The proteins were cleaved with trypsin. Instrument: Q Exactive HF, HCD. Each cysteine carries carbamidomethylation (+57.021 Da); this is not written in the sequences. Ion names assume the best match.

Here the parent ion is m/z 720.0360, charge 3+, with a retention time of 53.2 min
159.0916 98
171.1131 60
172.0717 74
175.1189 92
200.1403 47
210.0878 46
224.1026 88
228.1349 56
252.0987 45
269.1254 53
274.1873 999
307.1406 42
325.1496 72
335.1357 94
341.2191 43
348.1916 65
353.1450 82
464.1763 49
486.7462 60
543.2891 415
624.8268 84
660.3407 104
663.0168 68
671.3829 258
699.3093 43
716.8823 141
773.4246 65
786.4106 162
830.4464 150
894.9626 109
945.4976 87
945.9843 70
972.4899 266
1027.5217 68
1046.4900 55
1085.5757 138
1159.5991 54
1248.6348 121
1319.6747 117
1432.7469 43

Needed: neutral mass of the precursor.
In daltons, 2157.086, from (m/z − 1.00728) × 3.

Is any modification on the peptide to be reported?
No modifications to list.

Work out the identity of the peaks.
175.1189 = y1 +R, 274.1873 = y2 +V, 543.2891 = y5 +PGD, 671.3829 = y6 +K, 786.4106 = y7 +D, 972.4899 = y8 +W, 486.7462 = y8 2+, 1085.5757 = y9 +L, 1248.6348 = y10 +Y, 624.8268 = y10 2+, 1319.6747 = y11 +A, 660.3407 = y11 2+, 1432.7469 = y12 +L, 716.8823 = y12 2+, 773.4246 = y13 2+ +L, 830.4464 = y14 2+ +N, 894.9626 = y15 2+ +E, 945.4976 = y16 2+ +T, 663.0168 = y17 3+ +P, 172.0717 = b2 +NG, 269.1254 = b3 +P, 252.0987 = b3-NH3, 353.1450 = b4-NH3, 200.1403 = int. NL-CO, 228.1349 = int. NL, 341.2191 = int. NLL, 348.1916 = int. LAY, 159.0916 = imm W

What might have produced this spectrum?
{"NGPTENLLAYLWDKPGDVR": 0.99}